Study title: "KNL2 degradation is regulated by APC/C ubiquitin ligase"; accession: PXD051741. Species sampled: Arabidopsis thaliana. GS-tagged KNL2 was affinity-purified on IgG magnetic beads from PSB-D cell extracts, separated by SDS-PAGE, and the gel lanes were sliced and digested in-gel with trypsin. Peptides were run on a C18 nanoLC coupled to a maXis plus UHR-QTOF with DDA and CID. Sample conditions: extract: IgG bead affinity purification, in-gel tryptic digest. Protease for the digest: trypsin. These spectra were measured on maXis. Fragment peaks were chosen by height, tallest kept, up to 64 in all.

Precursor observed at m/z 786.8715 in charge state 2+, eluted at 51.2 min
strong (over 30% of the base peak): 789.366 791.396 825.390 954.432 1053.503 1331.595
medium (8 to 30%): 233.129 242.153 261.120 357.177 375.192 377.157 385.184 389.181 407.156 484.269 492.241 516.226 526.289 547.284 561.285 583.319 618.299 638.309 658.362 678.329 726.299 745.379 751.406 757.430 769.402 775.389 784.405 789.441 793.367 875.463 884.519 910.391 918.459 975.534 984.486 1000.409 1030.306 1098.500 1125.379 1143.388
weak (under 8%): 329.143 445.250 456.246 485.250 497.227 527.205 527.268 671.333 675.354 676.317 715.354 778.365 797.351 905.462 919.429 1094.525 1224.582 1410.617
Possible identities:
1. LQDYVEFMGSEVR (confidence 0.99)
PTMs: none; Chemical formula: C69H105N17O23S; Theoretical neutral mass: 1571.7290 Da; Precursor mass error: -0.3 ppm; Intensity explained: 27%; Cleavages seen: 7 of 12; Precursor neutral mass: 1571.728 Da; Residues whose order the peaks leave open: L1-Q2, G9-R13
Peak labels:
* 242.153 = b2
* 357.177 = b3
* 407.156 = QDY internal
* 547.284 = y5
* 678.329 = y6
* 778.365 = prec-NH3++
* 825.390 = y7
* 954.432 = y8
* 1053.503 = y9
* 1331.595 = y11